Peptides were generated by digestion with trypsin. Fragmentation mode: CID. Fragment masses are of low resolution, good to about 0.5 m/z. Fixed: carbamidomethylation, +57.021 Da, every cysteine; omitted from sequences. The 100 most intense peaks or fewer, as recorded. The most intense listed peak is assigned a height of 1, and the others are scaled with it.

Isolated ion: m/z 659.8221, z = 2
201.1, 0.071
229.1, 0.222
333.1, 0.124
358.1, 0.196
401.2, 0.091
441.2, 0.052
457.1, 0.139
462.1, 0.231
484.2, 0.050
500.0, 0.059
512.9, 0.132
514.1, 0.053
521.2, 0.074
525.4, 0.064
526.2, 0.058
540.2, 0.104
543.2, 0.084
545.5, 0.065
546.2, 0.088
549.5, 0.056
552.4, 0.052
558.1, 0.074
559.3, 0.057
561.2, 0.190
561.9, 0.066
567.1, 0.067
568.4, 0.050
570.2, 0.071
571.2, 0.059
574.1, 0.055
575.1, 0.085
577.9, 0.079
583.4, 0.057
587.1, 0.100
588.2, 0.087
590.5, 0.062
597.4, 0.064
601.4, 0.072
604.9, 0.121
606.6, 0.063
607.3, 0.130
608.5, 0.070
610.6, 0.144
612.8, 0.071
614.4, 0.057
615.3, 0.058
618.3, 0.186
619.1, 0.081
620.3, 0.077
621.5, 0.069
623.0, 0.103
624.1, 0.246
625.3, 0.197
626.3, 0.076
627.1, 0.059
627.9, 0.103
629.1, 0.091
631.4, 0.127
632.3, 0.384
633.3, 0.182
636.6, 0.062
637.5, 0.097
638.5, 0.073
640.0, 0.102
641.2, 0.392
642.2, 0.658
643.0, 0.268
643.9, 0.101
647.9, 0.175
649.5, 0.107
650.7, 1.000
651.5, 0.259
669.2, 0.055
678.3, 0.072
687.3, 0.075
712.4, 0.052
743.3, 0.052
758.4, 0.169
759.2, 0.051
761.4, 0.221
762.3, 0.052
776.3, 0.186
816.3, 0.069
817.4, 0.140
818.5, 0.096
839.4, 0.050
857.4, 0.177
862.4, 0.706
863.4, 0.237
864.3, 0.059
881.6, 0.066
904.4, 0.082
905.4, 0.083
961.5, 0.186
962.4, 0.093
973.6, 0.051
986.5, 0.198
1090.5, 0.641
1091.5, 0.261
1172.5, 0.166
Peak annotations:
y3+: 333.1
y4+: 462.1
y5+: 561.2
y6+: 632.3
y7+: 761.4
y8+: 862.4
y9+: 961.5
y10+: 1090.5
b2+: 229.1
b3+: 358.1
b4+: 457.1
b5+: 558.1
b6+: 687.3
b7+: 758.4
b8+: 857.4
b9+: 986.5
b11+: 1172.5
y6-H2O+: 614.4
y6-NH3+: 615.3
y7-H2O+: 743.3
b5-H2O+: 540.2
b6-H2O+: 669.2
b8-H2O+: 839.4
a2+: 201.1
precursor-H2O++: 650.7
y6+ M+1: 633.3
b7+ M+1: 759.2
y7+ M+1: 762.3
y8+ M+1: 863.4
y9+ M+1: 962.4
y10+ M+1: 1091.5
Leading candidate: VEEVTEAVEGEK - confident, 99%
Calculated monoisotopic mass: 1317.6300 Da | Error: -0.3 ppm | Matched intensity: 47% | Bond coverage: 9 of 11 | Neutral mass: 1317.630 Da | Order not shown by the fragments: V1-E2, G10-E11